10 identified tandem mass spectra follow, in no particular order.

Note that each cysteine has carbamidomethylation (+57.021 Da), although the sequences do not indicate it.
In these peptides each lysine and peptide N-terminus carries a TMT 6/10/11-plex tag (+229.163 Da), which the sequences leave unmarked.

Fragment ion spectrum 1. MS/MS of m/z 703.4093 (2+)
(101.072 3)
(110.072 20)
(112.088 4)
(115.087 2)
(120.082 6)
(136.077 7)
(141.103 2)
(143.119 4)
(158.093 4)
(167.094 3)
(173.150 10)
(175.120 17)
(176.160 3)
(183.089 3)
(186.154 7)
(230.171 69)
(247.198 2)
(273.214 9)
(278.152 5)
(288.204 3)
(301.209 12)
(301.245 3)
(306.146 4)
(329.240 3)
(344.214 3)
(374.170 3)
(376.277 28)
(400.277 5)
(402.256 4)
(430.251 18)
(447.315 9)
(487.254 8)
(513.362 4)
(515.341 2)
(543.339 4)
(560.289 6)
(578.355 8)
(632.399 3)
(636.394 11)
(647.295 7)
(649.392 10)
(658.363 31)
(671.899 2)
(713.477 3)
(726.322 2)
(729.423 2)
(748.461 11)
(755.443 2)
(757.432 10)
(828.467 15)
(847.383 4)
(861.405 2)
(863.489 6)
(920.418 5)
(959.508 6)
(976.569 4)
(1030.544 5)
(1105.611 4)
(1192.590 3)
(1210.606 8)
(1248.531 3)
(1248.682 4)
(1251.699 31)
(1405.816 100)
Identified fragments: y1 376.277, y2 447.315, y3 578.355, y4 649.392, y5 748.461, y6 863.489, y7 976.569, y8 1105.611, b1 301.209, b2 430.251, b3 543.339, b4 658.363, b5 757.432, b6 828.467, b7 959.508, b8 1030.544, a1 273.214, a2 402.256, a3 515.341, precursor 1405.816, tag ion 230.171
Leading candidate: AEIDVAMAK
Confidence: 99%
Precursor neutral mass: 1404.804 Da
Order taken from the database: none

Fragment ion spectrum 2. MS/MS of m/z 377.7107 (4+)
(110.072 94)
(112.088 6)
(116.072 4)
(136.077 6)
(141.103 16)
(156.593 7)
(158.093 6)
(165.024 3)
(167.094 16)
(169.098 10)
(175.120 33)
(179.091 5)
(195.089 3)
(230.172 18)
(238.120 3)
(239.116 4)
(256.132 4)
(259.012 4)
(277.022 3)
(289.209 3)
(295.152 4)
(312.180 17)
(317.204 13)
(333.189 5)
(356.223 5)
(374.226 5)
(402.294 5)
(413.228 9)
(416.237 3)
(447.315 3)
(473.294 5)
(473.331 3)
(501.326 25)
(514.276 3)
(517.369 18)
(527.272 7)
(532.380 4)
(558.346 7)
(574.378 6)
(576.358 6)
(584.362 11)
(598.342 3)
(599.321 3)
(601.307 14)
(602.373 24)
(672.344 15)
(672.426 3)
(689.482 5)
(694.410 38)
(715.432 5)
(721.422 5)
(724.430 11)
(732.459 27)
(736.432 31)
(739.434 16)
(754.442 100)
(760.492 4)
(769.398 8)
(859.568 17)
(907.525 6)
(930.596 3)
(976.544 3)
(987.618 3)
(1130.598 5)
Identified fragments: y1 175.120, y2 312.180, y2(2+) 156.593, y3 413.228, y4 514.276, y5 601.307, y6 672.344, y7 769.398, b1 317.204, b3 501.326, b4 602.373, b5 739.434, b7 907.525, y1-NH3 158.093, y2-NH3 295.152, b4-H2O 584.362, b5-H2O 721.422, b8-H2O 976.544, a1 289.209, a2 402.294, a3 473.331, a4 574.378, int PA-CO 141.103, int PA 169.098, int PAS-H2O 238.120, int TH 239.116, int PAS 256.132, immonium H 110.072, immonium R-NH3 112.088, tag ion 230.172
Leading candidate: SLATHPASTTHR
Confidence: 99%
Precursor neutral mass: 1506.814 Da
Order taken from the database: L2-A3

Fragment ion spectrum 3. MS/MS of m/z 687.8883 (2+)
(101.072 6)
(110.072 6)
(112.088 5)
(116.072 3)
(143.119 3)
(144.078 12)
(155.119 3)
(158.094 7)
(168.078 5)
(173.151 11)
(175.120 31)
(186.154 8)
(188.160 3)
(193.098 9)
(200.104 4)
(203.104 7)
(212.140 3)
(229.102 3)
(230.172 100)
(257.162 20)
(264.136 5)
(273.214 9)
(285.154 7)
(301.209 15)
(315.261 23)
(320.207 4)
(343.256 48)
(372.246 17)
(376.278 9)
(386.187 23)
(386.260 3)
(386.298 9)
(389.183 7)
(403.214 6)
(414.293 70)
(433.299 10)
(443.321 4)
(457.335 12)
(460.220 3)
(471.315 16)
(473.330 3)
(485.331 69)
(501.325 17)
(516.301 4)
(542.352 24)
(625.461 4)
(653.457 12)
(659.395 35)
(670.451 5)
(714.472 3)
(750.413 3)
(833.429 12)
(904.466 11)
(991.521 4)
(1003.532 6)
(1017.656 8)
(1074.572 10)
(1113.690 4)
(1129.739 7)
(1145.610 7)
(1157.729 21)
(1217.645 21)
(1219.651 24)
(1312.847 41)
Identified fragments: y1 175.120, y7 833.429, y8 904.466, y9 1003.532, y10 1074.572, b1 301.209, b2 372.246, b3 471.315, b4 542.352, y1-NH3 158.094, a1 273.214, a3 443.321, immonium Q 101.072, immonium R-NH3 112.088, tag ion 230.172
Leading candidate: AAVAPYQAAQR
Confidence: 99%
Precursor neutral mass: 1373.762 Da
Order taken from the database: P5-Q10

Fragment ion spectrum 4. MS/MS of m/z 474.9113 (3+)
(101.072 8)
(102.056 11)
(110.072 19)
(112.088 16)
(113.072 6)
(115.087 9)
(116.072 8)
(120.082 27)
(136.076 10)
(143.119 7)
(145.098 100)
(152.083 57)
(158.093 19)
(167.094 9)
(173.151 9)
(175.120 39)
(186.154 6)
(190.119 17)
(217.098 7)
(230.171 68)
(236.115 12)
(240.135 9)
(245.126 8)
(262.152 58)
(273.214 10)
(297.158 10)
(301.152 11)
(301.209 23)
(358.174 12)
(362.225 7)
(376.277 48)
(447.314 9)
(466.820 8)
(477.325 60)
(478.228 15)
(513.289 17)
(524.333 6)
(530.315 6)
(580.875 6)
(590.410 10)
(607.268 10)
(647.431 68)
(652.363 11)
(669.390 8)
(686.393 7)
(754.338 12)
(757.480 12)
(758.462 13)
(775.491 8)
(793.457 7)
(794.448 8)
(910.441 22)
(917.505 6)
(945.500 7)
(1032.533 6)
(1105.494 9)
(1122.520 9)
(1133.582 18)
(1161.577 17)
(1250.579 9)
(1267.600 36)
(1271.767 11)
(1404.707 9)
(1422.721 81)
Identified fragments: y1 175.120, y2 262.152, y4 478.228, y5 607.268, y6 754.338, y7 910.441, y9 1122.520, b1 301.209, b3 513.289, b4 669.390, b6 945.500, b7 1032.533, b8 1161.577, y1-NH3 158.093, y2-NH3 245.126, y9-NH3 1105.494, b4-NH3 652.363, a1 273.214, a6 917.505, a8 1133.582, precursor 1422.721, immonium E 102.056, immonium R-NH3 112.088, immonium F 120.082, tag ion 230.171
Leading candidate: APDRFESESR
Confidence: 99%
Precursor neutral mass: 1421.712 Da
Order taken from the database: P2-D3

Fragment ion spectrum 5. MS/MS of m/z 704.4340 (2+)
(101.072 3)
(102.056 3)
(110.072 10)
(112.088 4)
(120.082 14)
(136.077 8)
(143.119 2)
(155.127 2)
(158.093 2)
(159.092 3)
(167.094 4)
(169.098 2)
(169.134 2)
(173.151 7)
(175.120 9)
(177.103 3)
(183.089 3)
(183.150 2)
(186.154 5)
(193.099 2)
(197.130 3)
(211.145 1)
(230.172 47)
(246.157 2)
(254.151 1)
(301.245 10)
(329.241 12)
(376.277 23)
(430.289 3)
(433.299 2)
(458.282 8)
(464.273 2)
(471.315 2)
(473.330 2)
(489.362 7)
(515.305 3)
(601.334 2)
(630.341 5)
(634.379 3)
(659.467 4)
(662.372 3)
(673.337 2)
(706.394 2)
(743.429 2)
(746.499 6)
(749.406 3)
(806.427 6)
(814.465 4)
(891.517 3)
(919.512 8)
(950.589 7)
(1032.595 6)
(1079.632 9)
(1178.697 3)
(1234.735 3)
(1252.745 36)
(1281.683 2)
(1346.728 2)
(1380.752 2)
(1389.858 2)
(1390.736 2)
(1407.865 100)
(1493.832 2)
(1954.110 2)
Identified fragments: y1 376.277, y2 489.362, y4 659.467, y5 746.499, y7 950.589, y8 1079.632, b1 329.241, b2 458.282, b3 515.305, b4 662.372, b5 749.406, b6 806.427, b7 919.512, b8 1032.595, a1 301.245, a2 430.289, a4 634.379, a7 891.517, precursor 1407.865, immonium E 102.056, immonium F 120.082, tag ion 230.172
Leading candidate: VEGFSGLLK
Confidence: 99%
Precursor neutral mass: 1406.853 Da
Order taken from the database: none

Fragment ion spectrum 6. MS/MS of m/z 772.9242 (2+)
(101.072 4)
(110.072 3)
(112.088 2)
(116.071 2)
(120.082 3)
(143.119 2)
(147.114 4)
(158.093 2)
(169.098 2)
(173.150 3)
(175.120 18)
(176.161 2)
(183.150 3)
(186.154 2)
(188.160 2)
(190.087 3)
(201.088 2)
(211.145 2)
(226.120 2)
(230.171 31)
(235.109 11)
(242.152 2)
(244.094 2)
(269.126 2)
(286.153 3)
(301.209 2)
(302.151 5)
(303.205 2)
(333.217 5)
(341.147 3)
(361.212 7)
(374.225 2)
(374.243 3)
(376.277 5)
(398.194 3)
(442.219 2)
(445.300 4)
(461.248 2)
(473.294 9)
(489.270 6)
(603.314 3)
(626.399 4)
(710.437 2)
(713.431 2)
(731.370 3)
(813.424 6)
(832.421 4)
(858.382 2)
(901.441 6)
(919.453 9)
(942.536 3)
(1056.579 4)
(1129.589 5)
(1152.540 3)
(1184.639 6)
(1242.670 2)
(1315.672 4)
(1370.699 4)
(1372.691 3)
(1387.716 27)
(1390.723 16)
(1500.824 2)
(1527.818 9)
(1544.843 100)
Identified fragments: y1 175.120, y5 626.399, y6 713.431, y8 942.536, y9 1056.579, y10 1184.639, b1 361.212, b2 489.270, b3 603.314, b4 731.370, b5 832.421, b6 919.453, b8 1129.589, b9 1242.670, y1-NH3 158.093, y2-NH3 286.153, b6-H2O 901.441, a1 333.217, precursor 1544.843, immonium Q 101.072, immonium R-NH3 112.088, tag ion 230.171
Leading candidate: MQNQTSPLLQR
Confidence: 99%
Precursor neutral mass: 1543.834 Da
Order taken from the database: P7-L8

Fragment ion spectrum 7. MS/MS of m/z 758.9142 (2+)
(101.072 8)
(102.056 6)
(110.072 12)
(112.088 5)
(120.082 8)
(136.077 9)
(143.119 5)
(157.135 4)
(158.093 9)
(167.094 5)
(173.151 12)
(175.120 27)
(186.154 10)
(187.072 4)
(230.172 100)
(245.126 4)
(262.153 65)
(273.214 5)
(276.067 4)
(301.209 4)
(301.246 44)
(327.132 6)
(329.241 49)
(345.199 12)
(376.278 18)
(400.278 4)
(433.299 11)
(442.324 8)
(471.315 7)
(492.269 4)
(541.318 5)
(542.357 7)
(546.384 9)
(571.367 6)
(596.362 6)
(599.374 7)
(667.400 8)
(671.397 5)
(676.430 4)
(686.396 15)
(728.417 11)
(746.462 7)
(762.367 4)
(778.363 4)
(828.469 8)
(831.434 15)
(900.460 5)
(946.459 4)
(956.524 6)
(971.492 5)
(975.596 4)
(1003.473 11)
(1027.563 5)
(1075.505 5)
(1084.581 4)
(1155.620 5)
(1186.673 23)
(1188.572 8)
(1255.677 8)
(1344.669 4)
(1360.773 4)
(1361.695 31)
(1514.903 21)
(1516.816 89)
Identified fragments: y1 175.120, y2 262.153, y8 831.434, y9 946.459, y10 1075.505, y11 1188.572, b1 329.241, b2 442.324, b3 571.367, b4 686.396, b6 828.469, b7 956.524, b8 1027.563, b10 1255.677, y1-NH3 158.093, y2-NH3 245.126, a1 301.246, precursor 1516.816, immonium Q 101.072, immonium E 102.056, immonium R-NH3 112.088, tag ion 230.172
Leading candidate: VIEDAAQAIDSR
Confidence: 99%
Precursor neutral mass: 1515.814 Da
Order taken from the database: I9-D10

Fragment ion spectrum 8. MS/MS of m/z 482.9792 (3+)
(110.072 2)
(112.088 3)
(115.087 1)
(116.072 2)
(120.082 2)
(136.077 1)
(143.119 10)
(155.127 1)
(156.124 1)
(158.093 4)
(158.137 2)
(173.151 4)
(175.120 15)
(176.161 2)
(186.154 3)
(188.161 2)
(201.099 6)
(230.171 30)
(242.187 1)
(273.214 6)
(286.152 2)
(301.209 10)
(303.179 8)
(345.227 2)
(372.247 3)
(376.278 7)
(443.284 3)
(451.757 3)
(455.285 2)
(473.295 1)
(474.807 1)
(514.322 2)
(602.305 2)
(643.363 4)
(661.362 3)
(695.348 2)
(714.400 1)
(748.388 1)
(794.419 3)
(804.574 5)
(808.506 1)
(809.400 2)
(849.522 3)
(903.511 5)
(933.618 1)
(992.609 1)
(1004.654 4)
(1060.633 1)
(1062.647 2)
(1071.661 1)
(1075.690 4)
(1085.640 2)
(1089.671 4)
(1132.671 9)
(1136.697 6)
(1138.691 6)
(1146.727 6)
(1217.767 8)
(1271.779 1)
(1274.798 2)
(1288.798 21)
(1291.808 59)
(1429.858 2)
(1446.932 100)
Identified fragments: y1 376.278, y3 804.574, y4 933.618, y5 1004.654, y6 1075.690, y7 1146.727, b1 301.209, b2 372.247, b3 443.284, b4 514.322, b5 643.363, b6 714.400, b7 1071.661, a1 273.214, precursor 1446.932, tag ion 230.171
Leading candidate: AAAAEAKK
Confidence: 90%
Precursor neutral mass: 1445.916 Da
Order taken from the database: none

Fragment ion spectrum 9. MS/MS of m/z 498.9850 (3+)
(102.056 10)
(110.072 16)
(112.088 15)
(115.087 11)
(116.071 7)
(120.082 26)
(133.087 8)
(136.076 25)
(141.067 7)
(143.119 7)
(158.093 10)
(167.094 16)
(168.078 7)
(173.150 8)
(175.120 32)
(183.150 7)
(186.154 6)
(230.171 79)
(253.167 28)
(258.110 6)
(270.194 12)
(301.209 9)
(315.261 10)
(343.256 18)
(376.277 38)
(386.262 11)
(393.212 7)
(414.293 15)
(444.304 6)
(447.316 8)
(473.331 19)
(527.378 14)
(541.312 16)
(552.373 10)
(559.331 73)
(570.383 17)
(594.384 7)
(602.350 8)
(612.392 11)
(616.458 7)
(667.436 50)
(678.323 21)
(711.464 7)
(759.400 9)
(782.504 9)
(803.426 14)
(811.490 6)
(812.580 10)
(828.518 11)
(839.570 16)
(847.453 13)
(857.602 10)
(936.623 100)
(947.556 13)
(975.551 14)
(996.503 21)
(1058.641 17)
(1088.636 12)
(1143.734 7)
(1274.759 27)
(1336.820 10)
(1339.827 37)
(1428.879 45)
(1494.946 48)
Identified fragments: y1 116.071, y2 473.331, y3 570.383, y4 667.436, y6 936.623, b1 343.256, b2 444.304, b3 559.331, b5 828.518, y3-H2O 552.373, b5-NH3 811.490, a1 315.261, precursor 1494.946, immonium R-NH3 112.088, tag ion 230.171
Leading candidate: LTDLRPPKP
Confidence: 99%
Precursor neutral mass: 1493.933 Da
Order taken from the database: L4-R5

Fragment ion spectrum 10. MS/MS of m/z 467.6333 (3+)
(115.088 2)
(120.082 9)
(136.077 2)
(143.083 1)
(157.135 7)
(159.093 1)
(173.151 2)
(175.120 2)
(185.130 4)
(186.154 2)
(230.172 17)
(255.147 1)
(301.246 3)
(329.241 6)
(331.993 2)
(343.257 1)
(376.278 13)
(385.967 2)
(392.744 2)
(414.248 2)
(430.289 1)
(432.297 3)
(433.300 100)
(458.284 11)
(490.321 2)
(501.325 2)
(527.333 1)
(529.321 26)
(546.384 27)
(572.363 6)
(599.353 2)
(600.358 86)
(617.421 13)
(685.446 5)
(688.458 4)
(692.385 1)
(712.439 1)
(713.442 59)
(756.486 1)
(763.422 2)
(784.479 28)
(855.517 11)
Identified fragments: y1 376.278, y2 433.300, y3 546.384, y4 617.421, y5 688.458, b1 329.241, b2 458.284, b3 529.321, b4 600.358, b5 713.442, b6 784.479, b7 855.517, a1 301.246, a2 430.289, a3 501.325, a4 572.363, a5 685.446, a6 756.486, int AA-CO 115.088, int AA 143.083, int AL-CO 157.135, int AL 185.130, tag ion 230.172
Leading candidate: VEAALAALGK
Confidence: 99%
Precursor neutral mass: 1399.878 Da
Order taken from the database: none

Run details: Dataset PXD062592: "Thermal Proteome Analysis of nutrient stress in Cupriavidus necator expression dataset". Source organism: Cupriavidus necator H16. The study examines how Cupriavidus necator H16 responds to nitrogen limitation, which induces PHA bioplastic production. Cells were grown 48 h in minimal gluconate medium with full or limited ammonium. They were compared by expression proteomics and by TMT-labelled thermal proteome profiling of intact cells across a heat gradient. The peptides come from proteins digested with trypsin. Recorded on Q Exactive. Fragment m/z values are singly charged equivalents where a charge could be assigned, and as recorded otherwise.